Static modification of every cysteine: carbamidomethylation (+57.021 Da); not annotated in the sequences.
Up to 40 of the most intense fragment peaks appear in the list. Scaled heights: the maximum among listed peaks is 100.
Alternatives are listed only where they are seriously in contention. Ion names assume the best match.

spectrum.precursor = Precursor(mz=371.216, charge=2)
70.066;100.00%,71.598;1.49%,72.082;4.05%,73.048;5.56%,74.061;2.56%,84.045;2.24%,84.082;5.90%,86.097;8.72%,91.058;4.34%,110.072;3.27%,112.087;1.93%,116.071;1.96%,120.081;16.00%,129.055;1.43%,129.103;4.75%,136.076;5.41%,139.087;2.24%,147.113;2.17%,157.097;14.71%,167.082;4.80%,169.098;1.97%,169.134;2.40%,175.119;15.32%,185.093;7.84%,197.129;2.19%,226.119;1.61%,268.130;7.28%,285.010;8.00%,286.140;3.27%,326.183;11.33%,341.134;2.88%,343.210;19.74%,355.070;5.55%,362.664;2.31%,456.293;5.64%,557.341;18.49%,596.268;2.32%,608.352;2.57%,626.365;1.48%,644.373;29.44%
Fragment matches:
70.066  immonium P
74.061  immonium T
86.097  immonium L/I
112.087  immonium R-NH3
157.097  a2
167.082  b2-H2O
169.098  internal PA
175.119  y1
185.093  b2
268.130  b3-H2O
286.140  b3
326.183  y3-NH3
343.210  y3
456.293  y4
557.341  y5
626.365  y6-H2O
644.373  y6
Candidate peptides:
#1 PSTLPAR (likely, 80%)
Neutral mass: 740.417 Da

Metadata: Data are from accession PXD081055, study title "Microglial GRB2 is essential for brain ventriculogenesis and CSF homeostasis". The specimen is from Mus musculus. The sample: material: whole brain; genotype: wild type (Grb2 fl/fl control). Enzymatic digestion was performed using trypsin. Instrument: Q Exactive Plus; fragmentation: HCD.